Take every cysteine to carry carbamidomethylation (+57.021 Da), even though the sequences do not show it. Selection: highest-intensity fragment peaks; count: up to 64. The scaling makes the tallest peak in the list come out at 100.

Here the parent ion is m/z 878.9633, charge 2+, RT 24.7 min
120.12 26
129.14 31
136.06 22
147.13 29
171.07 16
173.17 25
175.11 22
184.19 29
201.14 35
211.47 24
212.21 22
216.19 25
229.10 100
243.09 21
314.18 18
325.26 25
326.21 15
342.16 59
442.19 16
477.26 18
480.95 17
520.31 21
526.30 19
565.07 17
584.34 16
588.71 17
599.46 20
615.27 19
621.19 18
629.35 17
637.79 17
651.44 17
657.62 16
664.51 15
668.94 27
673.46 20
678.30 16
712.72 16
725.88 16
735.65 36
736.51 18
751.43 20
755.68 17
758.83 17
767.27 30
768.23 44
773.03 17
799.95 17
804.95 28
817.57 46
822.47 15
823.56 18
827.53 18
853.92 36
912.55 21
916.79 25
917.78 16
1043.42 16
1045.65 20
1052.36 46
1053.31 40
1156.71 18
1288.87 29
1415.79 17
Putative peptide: NNIQNQEVTQSQLIK
Posterior probability: 0.99
Theoretical neutral mass: 1755.9115 Da
Error: +0.3 ppm
Intensity explained: 27%
Source protein: Ribonuclease E (rne, P57429)
Position in protein: 804-818
Precursor neutral mass: 1755.912 Da
Stretches of unproven order: Q4-N5, E7-V8, T9-I14
Fragment ions:
120.12 26 none
129.14 31 y1-H2O
136.06 22 none
147.13 29 y1
171.07 16 none
173.17 25 none
175.11 22 none
184.19 29 none
201.14 35 a2
211.47 24 none
212.21 22 none
216.19 25 none
229.10 100 b2
243.09 21 none
314.18 18 a3
325.26 25 b3-NH3
326.21 15 none
342.16 59 b3
442.19 16 a4
477.26 18 none
480.95 17 none
520.31 21 none
526.30 19 none
565.07 17 none
584.34 16 b5
588.71 17 none
599.46 20 none
615.27 19 none
621.19 18 none
629.35 17 none
637.79 17 none
651.44 17 none
657.62 16 none
664.51 15 none
668.94 27 none
673.46 20 none
678.30 16 none
712.72 16 none
725.88 16 none
735.65 36 none
736.51 18 none
751.43 20 none
755.68 17 none
758.83 17 none
767.27 30 none
768.23 44 none
773.03 17 none
799.95 17 none
804.95 28 none
817.57 46 y7
822.47 15 none
823.56 18 none
827.53 18 none
853.92 36 none
912.55 21 none
916.79 25 none
917.78 16 none
1043.42 16 none
1045.65 20 y9
1052.36 46 none
1053.31 40 none
1156.71 18 none
1288.87 29 none
1415.79 17 y12

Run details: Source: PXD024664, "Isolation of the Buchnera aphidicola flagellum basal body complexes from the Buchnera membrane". Sample source (organism): Buchnera aphidicola str. APS (Acyrthosiphon pisum). The sample: strain: APS (symbiont of Acyrthosiphon pisum); material: Buchnera cells isolated from pea aphids; host: Acyrthosiphon pisum line LSR1, 4th instar. Digest: trypsin. MS used: Orbitrap Fusion. Low-resolution MS/MS; allow 0.5 m/z on fragment masses.